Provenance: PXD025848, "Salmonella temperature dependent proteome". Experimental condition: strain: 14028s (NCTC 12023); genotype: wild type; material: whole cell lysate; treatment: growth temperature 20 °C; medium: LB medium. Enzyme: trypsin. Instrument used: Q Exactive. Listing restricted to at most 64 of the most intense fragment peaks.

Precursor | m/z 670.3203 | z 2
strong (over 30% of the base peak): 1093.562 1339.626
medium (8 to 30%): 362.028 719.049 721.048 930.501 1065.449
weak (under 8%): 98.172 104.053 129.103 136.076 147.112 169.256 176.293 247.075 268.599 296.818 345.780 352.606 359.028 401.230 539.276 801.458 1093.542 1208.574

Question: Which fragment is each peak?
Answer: 147.112 = y1 +K | 801.458 = y6 | 401.230 = y6 2+ | 930.501 = y7 +E | 1093.562 = y8 +Y | 1208.574 = y9 +D | 247.075 = b2 +MD | 1065.449 = b8 | 129.103 = y1-H2O | 1339.626 = prec | 104.053 = M immonium | 136.076 = Y immonium

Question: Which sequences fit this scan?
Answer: MDYEIRQEQK
Assignment confidence: confident